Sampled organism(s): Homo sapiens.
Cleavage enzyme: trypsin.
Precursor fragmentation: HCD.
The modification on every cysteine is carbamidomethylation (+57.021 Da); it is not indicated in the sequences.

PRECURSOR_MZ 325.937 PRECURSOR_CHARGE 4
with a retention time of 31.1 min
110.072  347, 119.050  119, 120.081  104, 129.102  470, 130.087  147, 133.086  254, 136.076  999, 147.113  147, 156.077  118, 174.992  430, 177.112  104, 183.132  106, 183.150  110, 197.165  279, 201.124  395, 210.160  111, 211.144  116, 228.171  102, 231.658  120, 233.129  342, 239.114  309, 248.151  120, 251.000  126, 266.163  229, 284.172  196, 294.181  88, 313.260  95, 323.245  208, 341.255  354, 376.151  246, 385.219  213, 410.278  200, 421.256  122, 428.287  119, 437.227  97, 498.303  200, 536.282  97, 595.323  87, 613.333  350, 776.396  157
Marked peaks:
110.072: H immonium
129.102: y1-H2O
130.087: y1-NH3
136.076: Y immonium
147.113: y1
201.124: int LS
210.160: b2-H2O
211.144: b2-NH3
228.171: b2
239.114: int TH
266.163: y2-H2O
284.172: y2
313.260: a3
323.245: b3-H2O
341.255: b3
376.151: int PYD
385.219: y3
410.278: b4-H2O
428.287: b4
437.227: y7(2+)
498.303: y4
595.323: y5-H2O
613.333: y5
776.396: y6
Putative peptide: KVLSPYDLTHK
Estimated confidence: 0.99
Modified residues: none
Elemental formula: C60H97N15O17
Monoisotopic mass: 1299.7187 Da
Matched intensity: 69%
Bonds covered: 9 of 10
Taxon: Homo sapiens
Measured neutral mass: 1299.719 Da